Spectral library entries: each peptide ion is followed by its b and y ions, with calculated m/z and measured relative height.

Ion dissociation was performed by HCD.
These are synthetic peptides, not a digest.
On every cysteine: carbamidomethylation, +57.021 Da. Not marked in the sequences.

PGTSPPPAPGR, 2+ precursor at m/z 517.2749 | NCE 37
155.081;260 <b2>
175.119;40 <y1>
249.145;50 <y5++>
256.129;150 <b3>
297.672;310 <y6++>
329.193;100 <y3>
343.161;100 <b4>
346.198;320 <y7++>
400.230;30 <y4>
440.214;30 <b5>
497.283;330 <y5>
594.336;640 <y6>
691.389;1000 <y7>
778.421;230 <y8>
879.468;110 <y9>
936.490;230 <y10>

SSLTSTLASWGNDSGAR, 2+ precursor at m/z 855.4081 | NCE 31
175.071;40 <b2>
175.119;40 <y1>
288.155;70 <b3>
303.178;30 <y3>
389.203;170 <b4>
390.210;300 <y4>
476.235;20 <b5>
505.237;70 <y5>
577.283;30 <b6>
619.279;90 <y6>
676.301;480 <y7>
690.367;30 <b7>
761.404;20 <b8>
862.380;440 <y8>
949.412;890 <y9>
1020.449;1000 <y10>
1133.533;370 <y11>
1234.581;220 <y12>
1321.613;230 <y13>
1422.661;80 <y14>

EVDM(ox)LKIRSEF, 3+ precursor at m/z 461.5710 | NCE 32
166.086;360 <y1>
390.224;110 <y6++>
446.766;180 <y7++>
520.284;280 <y8++>
538.262;250 <y4>
544.792;30 <b9++>
577.797;1000 <y9++>
627.332;120 <y10++>
651.346;710 <y5>
779.441;460 <y6>
892.525;330 <y7>

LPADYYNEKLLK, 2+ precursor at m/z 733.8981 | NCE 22
147.113;70 <y1>
211.144;80 <b2>
260.197;60 <y2>
282.181;50 <b3>
373.281;40 <y3>
397.208;120 <b4>
501.376;40 <y4>
560.271;50 <b5>
593.311;20 <y9++>
604.303;50 <b10++>
628.830;100 <y10++>
630.419;20 <y5>
660.845;90 <b11++>
677.356;1000 <y11++>
723.335;30 <b6>
744.461;50 <y6>
907.525;80 <y7>
966.420;30 <b8>
1070.588;110 <y8>
1094.515;40 <b9>
1185.615;70 <y9>
1207.599;60 <b10>
1256.652;130 <y10>
1320.683;60 <b11>
1353.705;20 <y11>

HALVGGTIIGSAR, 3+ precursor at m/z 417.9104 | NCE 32
175.119;110 <y1>
209.103;150 <b2>
246.156;20 <y2>
252.150;30 <y5++>
318.677;10 <b7++>
322.187;120 <b3>
333.188;70 <y3>
390.210;1000 <y4>
421.256;140 <b4>
478.277;60 <b5>
503.294;750 <y5>
535.299;110 <b6>
616.378;70 <y6>
636.346;260 <b7>
749.430;70 <b8>

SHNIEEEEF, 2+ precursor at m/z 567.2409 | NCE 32
166.086;1000 <y1>
225.098;340 <b2>
291.138;10 <b5++>
295.129;40 <y2>
339.141;400 <b3>
355.659;20 <b6++>
452.225;410 <b4>
581.268;400 <b5>
710.310;400 <b6>
839.353;500 <b7>
968.396;240 <b8>